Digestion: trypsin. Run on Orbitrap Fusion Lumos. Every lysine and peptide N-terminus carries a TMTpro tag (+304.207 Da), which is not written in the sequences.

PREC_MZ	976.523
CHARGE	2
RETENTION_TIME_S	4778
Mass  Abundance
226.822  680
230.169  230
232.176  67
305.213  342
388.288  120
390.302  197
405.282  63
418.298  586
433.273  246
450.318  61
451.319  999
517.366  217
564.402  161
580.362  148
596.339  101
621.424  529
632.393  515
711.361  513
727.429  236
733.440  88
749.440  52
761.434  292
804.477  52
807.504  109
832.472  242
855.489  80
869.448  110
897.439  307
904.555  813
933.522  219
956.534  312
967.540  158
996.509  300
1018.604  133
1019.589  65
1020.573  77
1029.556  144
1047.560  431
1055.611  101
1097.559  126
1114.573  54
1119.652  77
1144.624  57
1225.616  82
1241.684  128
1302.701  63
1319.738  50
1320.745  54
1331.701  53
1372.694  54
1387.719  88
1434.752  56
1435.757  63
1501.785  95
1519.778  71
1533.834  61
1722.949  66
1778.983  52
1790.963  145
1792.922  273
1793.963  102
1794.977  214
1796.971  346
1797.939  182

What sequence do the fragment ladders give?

Converting the precursor at m/z 976.523 (2+) to neutral mass gives 1951.031 Da.

The y ladder begins at 19.018 (water plus a proton) and is read from the C-terminus:
y1 451.319: +432.301 = K(+304.21)
y2 580.362: +129.043 = E
y3 727.429: +147.067 = F
y4 855.489: +128.060 = Q
y5 956.534: +101.045 = T
y6 1055.611: +99.077 = V
y7 1241.684: +186.073 = W
y9 1519.778: +278.094 = possibly D + Y, or F + M, or M + M(+15.99)
Delta (MH+ - last y): 432.26 = Q with the terminal +304.21

In the b series, reading runs from the N-terminus and begins at a proton (1.007):
b1 433.273: +432.266 = Q with the terminal +304.21
b2 596.339: +163.066 = Y
b3 711.361: +115.022 = D
b4 897.439: +186.078 = W
b5 996.509: +99.070 = V
b6 1097.559: +101.050 = T
b7 1225.616: +128.057 = Q
b8 1372.694: +147.078 = F
From the last b ion up to MH+ less water: 561.33 = possibly E + K(+304.21)

matched_peptide = QYDWVTQFEK; calculated_mass = 1951.034 Da.

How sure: 0.99
Ions assigned:
305.213 → whole tag
405.282 → a1
433.273 → b1
451.319 → y1
580.362 → y2
596.339 → b2
711.361 → b3
727.429 → y3
855.489 → y4
869.448 → a4
897.439 → b4
956.534 → y5
996.509 → b5
1055.611 → y6
1097.559 → b6
1225.616 → b7
1241.684 → y7
1372.694 → b8
1519.778 → y9
Likely co-fragmented peptide: IVDEATNPWGIK [z=2] - b2 517.366, y2 564.402, y3 621.424, b3 632.393, b4 761.434, y4 807.504, b5 832.472, y5 904.555, b6 933.522, y6 1018.604, b7 1047.560, y7 1119.652, b10 1387.719, y10 1434.752